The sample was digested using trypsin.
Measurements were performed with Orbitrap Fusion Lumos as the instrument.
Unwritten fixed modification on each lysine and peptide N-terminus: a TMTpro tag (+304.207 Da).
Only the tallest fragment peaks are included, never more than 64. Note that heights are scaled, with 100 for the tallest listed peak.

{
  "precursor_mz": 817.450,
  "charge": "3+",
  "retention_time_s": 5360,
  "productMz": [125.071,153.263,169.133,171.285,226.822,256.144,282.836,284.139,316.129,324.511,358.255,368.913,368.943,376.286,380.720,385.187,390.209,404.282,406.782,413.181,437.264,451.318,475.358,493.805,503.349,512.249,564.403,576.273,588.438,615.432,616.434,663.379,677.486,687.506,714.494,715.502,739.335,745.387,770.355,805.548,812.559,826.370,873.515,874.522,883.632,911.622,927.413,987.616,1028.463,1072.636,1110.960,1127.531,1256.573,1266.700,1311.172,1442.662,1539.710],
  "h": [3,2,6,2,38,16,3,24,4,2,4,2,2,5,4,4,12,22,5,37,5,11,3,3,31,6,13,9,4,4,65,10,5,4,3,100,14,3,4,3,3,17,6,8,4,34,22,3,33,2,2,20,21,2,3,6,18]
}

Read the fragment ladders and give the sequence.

Neutral mass 2449.328 Da (precursor m/z 817.450, 3+).

Stepping through the y ions from the C-terminus, beginning from water plus a proton (19.018):
y(n) 390.209: +371.191 = an open gap
y(n) 576.273: +186.064 = a mass that would fit W, or A + D, or E + G
y(n) 739.335: +163.062 = Y
y(n) 826.370: +87.035 = S
y(n) 927.413: +101.043 = T
y(n) 1028.463: +101.050 = T
y(n) 1127.531: +99.068 = V
y(n) 1256.573: +129.042 = E
y(n) 1442.662: +186.089 = W
y(n) 1539.710: +97.048 = P
Subtract the last y ion from the whole peptide (MH+): 910.63 = an open gap

Starting from a proton (1.007), the b series reads from the N-terminus:
b1 404.282: +403.275 = V with the terminal +304.21
b2 503.349: +99.067 = V
b3 616.434: +113.085 = L/I
b4 715.502: +99.068 = V
b5 812.559: +97.057 = P
b6 911.622: +99.063 = V

These singly charged ions give only part of the sequence: VVLVPVPWEVTTSY[186.064 Da][371.191 Da]. I and L are not distinguished.

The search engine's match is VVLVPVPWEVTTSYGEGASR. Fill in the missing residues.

The gap of 186.064 is GE, calculated 186.064.
The gap of 371.191 is GASR, calculated 371.192.
Whole peptide: calculated 2449.318 Da, measured 2449.328.

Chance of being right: 90%
Matched peaks:
ion	m/z
y4	390.21
y6	576.27
y7	739.34
y8	826.37
y9	927.41
y10	1028.46
y11	1127.53
y12	1256.57
y13	1442.66
y14	1539.71
y14^2	770.36
b1	404.28
b2	503.35
b3	616.43
b4	715.50
b5	812.56
b6	911.62
a1	376.29
a2	475.36
a3	588.44
a4	687.51
a6	883.63
int. PW-CO	256.14
int. PW	284.14
int. WE	316.13
int. PWE	413.18
int. VPWE	512.25
Another precursor seems to contribute: MNLPILSSADVQAQLLK [z=3] - y1 451.32, y2 564.40, b3 663.38, y3 677.49, y4 805.55, b5 873.52